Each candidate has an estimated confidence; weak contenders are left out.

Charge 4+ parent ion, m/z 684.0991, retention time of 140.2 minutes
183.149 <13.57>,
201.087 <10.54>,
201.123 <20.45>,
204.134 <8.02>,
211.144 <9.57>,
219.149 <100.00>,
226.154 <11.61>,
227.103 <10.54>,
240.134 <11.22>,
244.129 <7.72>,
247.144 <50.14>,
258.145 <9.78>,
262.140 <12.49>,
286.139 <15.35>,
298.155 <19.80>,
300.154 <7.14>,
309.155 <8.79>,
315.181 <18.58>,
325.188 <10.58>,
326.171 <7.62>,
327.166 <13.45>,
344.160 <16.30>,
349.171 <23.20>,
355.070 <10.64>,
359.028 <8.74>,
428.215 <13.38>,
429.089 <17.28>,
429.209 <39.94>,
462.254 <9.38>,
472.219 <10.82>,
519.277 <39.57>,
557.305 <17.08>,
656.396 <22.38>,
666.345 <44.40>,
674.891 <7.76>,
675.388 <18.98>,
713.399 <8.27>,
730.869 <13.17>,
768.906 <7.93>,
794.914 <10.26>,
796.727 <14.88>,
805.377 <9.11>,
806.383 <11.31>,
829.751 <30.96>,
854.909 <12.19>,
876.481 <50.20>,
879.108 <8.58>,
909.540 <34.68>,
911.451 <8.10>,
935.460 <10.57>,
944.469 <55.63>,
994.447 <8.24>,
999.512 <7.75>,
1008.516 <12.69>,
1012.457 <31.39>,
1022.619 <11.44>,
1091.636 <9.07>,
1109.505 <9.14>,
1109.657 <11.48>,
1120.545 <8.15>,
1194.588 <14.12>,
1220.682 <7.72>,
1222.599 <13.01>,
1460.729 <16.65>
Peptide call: VFVGEWKPSDKPKDEDPLFGLSDK, 99%
Modifications: none
Formula: C126H189N29O39
Calculated mass: 2732.3697 Da
Intensity explained: 60%
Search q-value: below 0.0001
From protein: Uncharacterized protein (CT1920, Q8KB69)
Location: 31-54
Protein's organism: Chlorobaculum tepidum
Observed mass: 2732.367 Da
Residues the ladder does not order: V1-F2, G4-W6, P8-D10, P12-D14, E15-D16, P17-L18, D23-K24
Fragment ions:
mz,ion
183.15,int. PL-CO
201.12,int. LS
211.14,int. PL
219.15,a2
226.15,int. KP
240.13,int. GLS-H2O
244.13,y2-H2O
247.14,b2
258.15,int. GLS
262.14,y2
286.14,int. VGE
315.18,int. WK
326.17,int. DPL
349.17,y3
428.22,int. KPSD
462.25,y4
472.22,int. VGEW
519.28,y5
666.35,y6
730.87,y13++
794.91,y14++
796.73,y21+++
829.75,y22+++
876.48,y8
935.46,y17-H2O++
944.47,y17++
999.51,y18-H2O++
1008.52,y18++
1120.55,y10
1194.59,y21++
1460.73,y13

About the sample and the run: Sample species: Chlorobaculum tepidum TLS. Conditions of this sample: material: whole cell lysate; time: 20 hours post incubation. The proteins had been digested by trypsin. Fragmented using HCD.